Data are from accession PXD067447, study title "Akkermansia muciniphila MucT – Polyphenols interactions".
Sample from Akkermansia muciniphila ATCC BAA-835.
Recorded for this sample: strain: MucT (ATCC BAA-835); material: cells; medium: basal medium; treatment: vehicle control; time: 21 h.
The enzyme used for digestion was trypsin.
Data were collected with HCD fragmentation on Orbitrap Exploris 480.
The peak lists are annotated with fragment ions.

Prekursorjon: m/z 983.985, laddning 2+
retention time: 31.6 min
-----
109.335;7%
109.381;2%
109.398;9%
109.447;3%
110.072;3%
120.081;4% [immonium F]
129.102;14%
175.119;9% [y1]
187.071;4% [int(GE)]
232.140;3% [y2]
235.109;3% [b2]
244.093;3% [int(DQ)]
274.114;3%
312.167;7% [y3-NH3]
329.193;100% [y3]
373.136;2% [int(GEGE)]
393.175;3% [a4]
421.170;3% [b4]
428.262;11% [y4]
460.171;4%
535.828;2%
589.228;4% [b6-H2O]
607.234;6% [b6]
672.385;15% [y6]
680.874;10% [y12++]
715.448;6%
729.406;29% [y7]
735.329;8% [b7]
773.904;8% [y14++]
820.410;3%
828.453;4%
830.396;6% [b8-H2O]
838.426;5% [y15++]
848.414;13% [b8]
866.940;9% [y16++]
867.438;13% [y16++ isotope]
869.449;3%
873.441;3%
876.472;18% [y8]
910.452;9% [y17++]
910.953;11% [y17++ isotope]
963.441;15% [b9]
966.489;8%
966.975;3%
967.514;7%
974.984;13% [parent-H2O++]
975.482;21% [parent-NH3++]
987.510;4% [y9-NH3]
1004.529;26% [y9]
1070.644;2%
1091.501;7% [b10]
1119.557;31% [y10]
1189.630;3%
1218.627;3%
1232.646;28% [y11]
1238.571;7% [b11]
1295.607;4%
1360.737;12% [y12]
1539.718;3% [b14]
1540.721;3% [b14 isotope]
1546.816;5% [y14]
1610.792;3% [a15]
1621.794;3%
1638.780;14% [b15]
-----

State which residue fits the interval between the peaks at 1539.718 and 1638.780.
The gap comes to 99.062. The residue that fits is valine (V), residue mass 99.068.

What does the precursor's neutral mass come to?
It comes to 1965.955 Da, via (m/z − 1.00728) × 2.

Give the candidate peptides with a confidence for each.
FSGEGEKLDQFGPFVPGR
Estimated probability: 99%
Not ruled out: none found

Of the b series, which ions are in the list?
b2, b4, b6, b7, b8, b9, b10, b11, b14 and b15.

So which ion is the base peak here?
m/z 329.193 represents y3, namely the last 3 residues (PGR), charge 1+.

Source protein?
Signal recognition particle protein (ffh, B2UPS9), residues 270 to 287.